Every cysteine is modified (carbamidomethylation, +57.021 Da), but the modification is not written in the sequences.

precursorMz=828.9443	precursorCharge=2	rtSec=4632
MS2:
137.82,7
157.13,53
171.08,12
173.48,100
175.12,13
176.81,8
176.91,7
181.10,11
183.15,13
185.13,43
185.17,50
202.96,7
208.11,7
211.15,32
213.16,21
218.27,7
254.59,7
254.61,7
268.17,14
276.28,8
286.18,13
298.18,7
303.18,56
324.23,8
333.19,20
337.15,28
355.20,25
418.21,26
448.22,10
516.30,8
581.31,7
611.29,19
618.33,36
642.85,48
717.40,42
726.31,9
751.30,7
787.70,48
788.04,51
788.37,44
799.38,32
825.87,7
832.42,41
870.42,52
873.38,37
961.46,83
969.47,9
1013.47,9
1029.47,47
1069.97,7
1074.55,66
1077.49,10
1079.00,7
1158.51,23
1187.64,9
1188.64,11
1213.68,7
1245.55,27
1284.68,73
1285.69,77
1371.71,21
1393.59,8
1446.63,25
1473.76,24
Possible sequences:
#1 AITSPLLEDVSIDGAR | firm, 99%
Modifications: none
Theoretical neutral mass: 1655.8730 Da
Precursor error: +0.6 ppm
Backbone bonds with an ion: 12 of 15
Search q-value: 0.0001
Residues the ladder does not order: A1-I2, S11-I12, G14-A15
Annotation:
  157.13 a2+
  175.12 y1+
  183.15 internal-PL-CO
  185.13 b2+
  211.15 internal-PL
  268.17 b3-H2O+
  286.18 b3+
  298.18 internal-SPL
  303.18 y3+
  324.23 internal-PLL
  355.20 b4-H2O+
  418.21 y4+
  618.33 y6+
  642.85 y12++
  717.40 y7+
  832.42 y8+
  961.46 y9+
  1074.55 y10+
  1187.64 y11+
  1188.64 y11+ 13C
  1284.68 y12+
  1285.69 y12+ 13C
  1371.71 y13+
Another precursor seems to contribute: VLSNSEGVFDYDWK, 2+, precursor 829.89. Ions: b2+ 213.16, y2+ 333.19, y3+ 448.22, y4+ 611.29, y5+ 726.31, y6+ 873.38, y8+ 1029.47, y9+ 1158.51, y10+ 1245.55, y12+ 1446.63

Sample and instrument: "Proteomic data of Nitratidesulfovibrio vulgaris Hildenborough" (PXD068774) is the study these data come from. Source species: Nitratidesulfovibrio vulgaris str. Hildenborough. Experimental condition: strain: Hildenborough DSM 644; material: whole cell pellet; treatment: no sulfamethoxazole; dose: 0 µM; medium: hydrogen, acetate, sulfate; time: day 31, late stationary phase; extract: tryptic digest of crude extract. Digestion enzyme: trypsin. Precursors were fragmented using HCD; instrument: Orbitrap Fusion.